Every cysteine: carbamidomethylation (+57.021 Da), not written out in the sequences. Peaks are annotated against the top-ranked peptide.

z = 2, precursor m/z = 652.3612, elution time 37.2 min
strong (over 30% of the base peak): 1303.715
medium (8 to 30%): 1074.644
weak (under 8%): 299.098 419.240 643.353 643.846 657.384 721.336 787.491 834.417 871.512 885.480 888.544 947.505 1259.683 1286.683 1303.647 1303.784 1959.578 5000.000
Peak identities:
419.240: y3
787.491: y6
888.544: y7
1074.644: y9
885.480: b8
657.384: y5-NH3
871.512: y7-NH3
299.098: b3-H2O
643.353: p-H2O++
643.846: p-NH3++
1303.715: p
Matches:
* NDSVTIVRPFR (good)
PTMs: none; Elemental formula: C57H94N18O17; Calculated mass: 1302.7044 Da; Error: +2.6 ppm; Explained intensity: 86%; Cleavages seen: 4 of 10

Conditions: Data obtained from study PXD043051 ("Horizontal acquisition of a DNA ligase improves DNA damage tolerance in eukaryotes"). This one is from Adineta vaga. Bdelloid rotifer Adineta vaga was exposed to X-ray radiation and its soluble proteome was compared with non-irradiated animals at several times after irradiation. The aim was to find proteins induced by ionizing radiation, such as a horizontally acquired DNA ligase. Conditions of this sample: material: whole animal soluble protein extract. Cleavage enzyme: trypsin. Data acquired on timsTOF Pro.